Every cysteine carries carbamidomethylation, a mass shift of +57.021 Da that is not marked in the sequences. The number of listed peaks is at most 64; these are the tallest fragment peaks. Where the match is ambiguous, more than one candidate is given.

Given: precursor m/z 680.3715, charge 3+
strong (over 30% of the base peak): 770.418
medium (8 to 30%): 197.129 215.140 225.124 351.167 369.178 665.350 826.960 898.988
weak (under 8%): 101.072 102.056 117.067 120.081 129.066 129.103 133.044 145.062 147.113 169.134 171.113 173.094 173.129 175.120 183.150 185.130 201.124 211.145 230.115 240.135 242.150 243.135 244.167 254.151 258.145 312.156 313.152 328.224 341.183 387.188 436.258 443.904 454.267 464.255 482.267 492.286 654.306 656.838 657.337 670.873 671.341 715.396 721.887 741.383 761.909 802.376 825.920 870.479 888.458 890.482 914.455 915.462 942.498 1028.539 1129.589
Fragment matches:
m/z 101.072: Imm-Q
m/z 102.056: a1
m/z 117.067: int(GS-CO)
m/z 145.062: int(GS)
m/z 171.113: int(LG)
m/z 173.129: int(SL-CO)
m/z 175.120: y1
m/z 183.150: int(LP-CO)
m/z 201.124: int(SL)
m/z 211.145: int(LP)
m/z 215.140: a2
m/z 225.124: b2-H2O
m/z 240.135: int(LGS-H2O)
m/z 243.135: b2
m/z 258.145: int(LGS)
m/z 369.178: b4-H2O
m/z 387.188: b4
m/z 482.267: b5-H2O
m/z 656.838: y11-NH3²⁺
m/z 657.337: y11-NH3²⁺ isotope
m/z 665.350: y11²⁺
m/z 715.396: y5
m/z 721.887: y12²⁺
m/z 761.909: y13-NH3²⁺
m/z 770.418: y13²⁺
m/z 826.960: y14²⁺
m/z 870.479: y15²⁺
m/z 890.482: y16-NH3²⁺
m/z 898.988: y16²⁺
m/z 914.455: y7-NH3
Best hit: ELGSLPLPLSTSEQRQQR (prob. 0.90)
Formula: C86H147N27O30 | Calculated monoisotopic mass: 2038.0807 Da | Precursor error: +5.9 ppm | Matched intensity: 72% | Protein match: Syntaxin-12 (STX12, Q86Y82) | Protein positions: 83-100 | Organism: Homo sapiens | Observed mass: 2038.093 Da | Residues whose order the peaks leave open: E1-L2, P8-E13, Q14-Q17

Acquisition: Sample species: Homo sapiens. Sample details: material: colorectal tissue, microdissected cells (FFPE); clinical group: cancer. Peptides were generated by digestion with trypsin. Which fragmentation method? HCD.